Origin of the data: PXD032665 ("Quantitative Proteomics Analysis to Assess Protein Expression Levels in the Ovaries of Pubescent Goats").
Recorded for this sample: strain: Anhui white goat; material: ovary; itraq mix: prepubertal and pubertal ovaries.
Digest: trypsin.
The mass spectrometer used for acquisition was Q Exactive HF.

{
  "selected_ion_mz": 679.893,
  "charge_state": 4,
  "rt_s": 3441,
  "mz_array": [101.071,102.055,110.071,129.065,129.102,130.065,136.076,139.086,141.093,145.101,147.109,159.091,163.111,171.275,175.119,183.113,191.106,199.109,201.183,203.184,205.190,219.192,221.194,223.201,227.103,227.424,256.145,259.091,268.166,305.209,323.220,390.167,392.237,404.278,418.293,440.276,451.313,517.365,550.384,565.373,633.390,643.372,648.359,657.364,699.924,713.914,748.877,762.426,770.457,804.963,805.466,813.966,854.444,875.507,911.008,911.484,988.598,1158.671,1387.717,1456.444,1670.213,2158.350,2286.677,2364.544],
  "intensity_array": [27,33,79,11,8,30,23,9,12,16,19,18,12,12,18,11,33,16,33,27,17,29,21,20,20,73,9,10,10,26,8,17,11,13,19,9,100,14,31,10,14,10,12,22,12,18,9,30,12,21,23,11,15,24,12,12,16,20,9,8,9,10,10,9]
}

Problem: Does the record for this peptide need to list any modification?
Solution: Yes, this peptide carries an iTRAQ 8-plex tag on the N-terminus and an iTRAQ 8-plex tag on K19.

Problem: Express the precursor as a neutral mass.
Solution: The calculation (m/z − 1.00728) × 4 returns 2715.543 Da.

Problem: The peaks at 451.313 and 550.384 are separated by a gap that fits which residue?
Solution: With a residue mass of 99.068, valine (V) matches the gap of 99.071.

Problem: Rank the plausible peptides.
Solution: {"(+304.21)-SLQELLSTHLLSPWGAEVK(+304.21)": "99%"}

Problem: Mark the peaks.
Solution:
mz,ion
451.313,y1
550.384,y2
392.237,b1
633.390,b3
762.426,b4
875.507,b5
988.598,b6
657.364,b9^2+
713.914,b10^2+
770.457,b11^2+
813.966,b12^2+
1158.671,b8-H2O
648.359,b9-H2O^2+
804.963,b12-H2O^2+
805.466,b12-NH3^2+
101.071,imm(Q)
102.055,imm(E)
110.071,imm(H)
159.091,imm(W)
305.209,whole tag

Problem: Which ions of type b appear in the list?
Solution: b1, b3, b4, b5, b6, b9, b10, b11 and b12.

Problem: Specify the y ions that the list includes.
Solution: y1 and y2.